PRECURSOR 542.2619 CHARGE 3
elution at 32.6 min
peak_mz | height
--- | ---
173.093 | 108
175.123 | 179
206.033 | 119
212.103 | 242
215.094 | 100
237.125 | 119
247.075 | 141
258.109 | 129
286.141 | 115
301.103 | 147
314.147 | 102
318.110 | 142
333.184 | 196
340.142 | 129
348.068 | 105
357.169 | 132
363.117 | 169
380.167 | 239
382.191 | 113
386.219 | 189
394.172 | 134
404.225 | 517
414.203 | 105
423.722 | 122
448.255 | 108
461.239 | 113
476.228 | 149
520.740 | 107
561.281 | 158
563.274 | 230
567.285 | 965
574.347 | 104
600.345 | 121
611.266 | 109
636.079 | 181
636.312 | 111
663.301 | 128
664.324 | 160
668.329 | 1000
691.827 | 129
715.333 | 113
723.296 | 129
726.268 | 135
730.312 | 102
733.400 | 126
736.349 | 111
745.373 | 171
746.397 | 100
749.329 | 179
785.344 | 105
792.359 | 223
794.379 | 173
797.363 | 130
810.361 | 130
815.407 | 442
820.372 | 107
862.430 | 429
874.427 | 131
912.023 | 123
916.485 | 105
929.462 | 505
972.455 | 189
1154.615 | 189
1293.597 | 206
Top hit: QNHISTEFTYQTR, probability 99%
Mass error: -0.2 ppm | Intensity explained: 35%
What each peak is: 380.167 b3+, 386.219 y3-H2O+, 404.225 y3+, 476.228 b4-NH3+, 520.740 b9-H2O++, 567.285 y4+, 611.266 b10++, 668.329 y5+, 691.827 y11++, 792.359 b7-H2O+, 810.361 b7+, 815.407 y6+

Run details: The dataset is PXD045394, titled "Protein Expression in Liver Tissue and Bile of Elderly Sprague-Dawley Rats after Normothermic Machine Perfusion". Sample from Rattus norvegicus. Sample conditions: strain: Sprague-Dawley; material: liver tissue. Digestion: trypsin. Source instrument: impact II.